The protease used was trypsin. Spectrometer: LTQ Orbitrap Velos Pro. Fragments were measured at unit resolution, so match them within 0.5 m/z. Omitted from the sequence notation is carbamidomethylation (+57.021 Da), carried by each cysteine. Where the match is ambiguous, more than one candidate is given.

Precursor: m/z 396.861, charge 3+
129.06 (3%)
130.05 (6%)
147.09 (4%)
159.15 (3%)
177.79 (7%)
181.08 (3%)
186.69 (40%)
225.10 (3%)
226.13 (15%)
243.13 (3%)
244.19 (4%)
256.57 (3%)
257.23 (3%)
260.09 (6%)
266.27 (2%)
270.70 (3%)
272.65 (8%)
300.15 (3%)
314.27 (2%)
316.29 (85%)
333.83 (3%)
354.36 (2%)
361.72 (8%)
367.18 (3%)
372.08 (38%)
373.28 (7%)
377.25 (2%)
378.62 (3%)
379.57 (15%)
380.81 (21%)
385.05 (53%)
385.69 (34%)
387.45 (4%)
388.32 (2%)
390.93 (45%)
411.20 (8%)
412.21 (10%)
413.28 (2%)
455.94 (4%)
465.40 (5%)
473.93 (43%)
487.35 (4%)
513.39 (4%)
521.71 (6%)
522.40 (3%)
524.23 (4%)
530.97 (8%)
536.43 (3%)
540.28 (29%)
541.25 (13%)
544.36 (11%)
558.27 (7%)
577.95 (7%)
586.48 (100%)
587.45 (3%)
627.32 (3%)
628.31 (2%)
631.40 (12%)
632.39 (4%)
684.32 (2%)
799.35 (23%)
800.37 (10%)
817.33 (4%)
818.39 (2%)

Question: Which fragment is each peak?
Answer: 147.09: y1, 372.08: y3, 186.69: y3 2+, 487.35: y4, 544.36: y5, 272.65: y5 2+, 631.40: y6, 316.29: y6 2+, 380.81: y7 2+, 473.93: y8 2+, 530.97: y9 2+, 243.13: b2, 558.27: b4, 817.33: b7, 225.10: b2-H2O, 226.13: b2-NH3, 411.20: b3-H2O, 412.21: b3-NH3, 540.28: b4-H2O, 799.35: b7-H2O, 390.93: parent-H2O 3+, 159.15: Imm-W, 373.28: y3 iso1, 413.28: b3-NH3 iso1, 632.39: y6 iso1, 800.37: b7-H2O iso1, 818.39: b7 iso1

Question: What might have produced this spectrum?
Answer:
1. QNWESGDPKK (confidence 99%)